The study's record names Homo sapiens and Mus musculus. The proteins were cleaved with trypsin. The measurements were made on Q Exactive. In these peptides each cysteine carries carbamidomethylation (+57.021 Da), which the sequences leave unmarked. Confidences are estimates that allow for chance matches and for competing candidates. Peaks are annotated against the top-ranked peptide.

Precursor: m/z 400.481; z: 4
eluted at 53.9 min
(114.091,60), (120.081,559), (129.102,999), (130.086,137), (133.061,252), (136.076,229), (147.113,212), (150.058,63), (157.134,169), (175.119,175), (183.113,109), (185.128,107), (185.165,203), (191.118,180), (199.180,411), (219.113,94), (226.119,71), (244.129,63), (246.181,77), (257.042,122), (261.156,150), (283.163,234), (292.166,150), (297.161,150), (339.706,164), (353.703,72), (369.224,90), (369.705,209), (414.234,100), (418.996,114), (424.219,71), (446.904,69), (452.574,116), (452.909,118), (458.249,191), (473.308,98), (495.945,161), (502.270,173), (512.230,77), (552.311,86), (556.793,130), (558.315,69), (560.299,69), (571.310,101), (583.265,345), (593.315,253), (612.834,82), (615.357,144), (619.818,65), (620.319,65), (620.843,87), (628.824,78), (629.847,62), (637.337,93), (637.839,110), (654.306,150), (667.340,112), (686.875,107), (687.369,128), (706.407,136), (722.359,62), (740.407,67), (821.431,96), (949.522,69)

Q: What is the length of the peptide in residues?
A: The peptide has 13 residues.

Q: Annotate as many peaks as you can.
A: 133.061: y1 +N, 261.156: y2 +K, 424.219: y3 +Y, 552.311: y4 +K, 667.340: y5 +D, 637.337: y10^2, 686.875: y11^2 +V, 458.249: y11^3, 495.945: y12^3 +I, 244.129: y2-NH3, 628.824: y10-NH3^2, 199.180: a2, 136.076: immonium Y, 637.839: y10^2+i

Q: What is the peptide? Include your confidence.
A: LIVAREHIDKYKN
Probability: 99%

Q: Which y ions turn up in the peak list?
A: y1, y2, y3, y4, y5, y10, y11 and y12.

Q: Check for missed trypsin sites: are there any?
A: missed=3; after R5, K10 and K12.